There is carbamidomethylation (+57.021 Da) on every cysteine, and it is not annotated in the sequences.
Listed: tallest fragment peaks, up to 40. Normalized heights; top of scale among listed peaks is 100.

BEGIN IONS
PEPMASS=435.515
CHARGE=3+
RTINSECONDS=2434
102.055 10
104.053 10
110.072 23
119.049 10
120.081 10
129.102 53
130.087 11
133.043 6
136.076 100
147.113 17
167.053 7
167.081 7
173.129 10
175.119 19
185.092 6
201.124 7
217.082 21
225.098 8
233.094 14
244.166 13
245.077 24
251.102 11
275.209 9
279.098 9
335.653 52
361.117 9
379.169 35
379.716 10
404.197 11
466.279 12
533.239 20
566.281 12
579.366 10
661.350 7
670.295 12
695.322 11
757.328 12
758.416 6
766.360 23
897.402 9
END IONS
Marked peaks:
147.113  y1 +K
275.209  y2 +K
566.281  y4 +CM
695.322  y5 +E
766.360  y6 +A
897.402  y7 +M
279.098  b2 +YD
129.102  y1-H2O
130.087  y1-NH3
251.102  a2
361.117  int. AEC
102.055  imm(E)
104.053  imm(M)
133.043  imm(C(cam))
136.076  imm(Y)
Call: YDEMAECMKK
P(correct): 0.99
Other candidates: -
PTMs: only the fixed ones; Theoretical neutral mass: 1303.5247 Da; Intensity explained: 45%; Backbone bonds with an ion: 7 of 9; Neutral mass: 1303.523 Da

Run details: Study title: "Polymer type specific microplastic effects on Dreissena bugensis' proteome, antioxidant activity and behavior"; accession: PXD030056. The biological source of the sample is Dreissena rostriformis bugensis. Protein cleavage by trypsin. The peptides were measured on Q Exactive HF-X.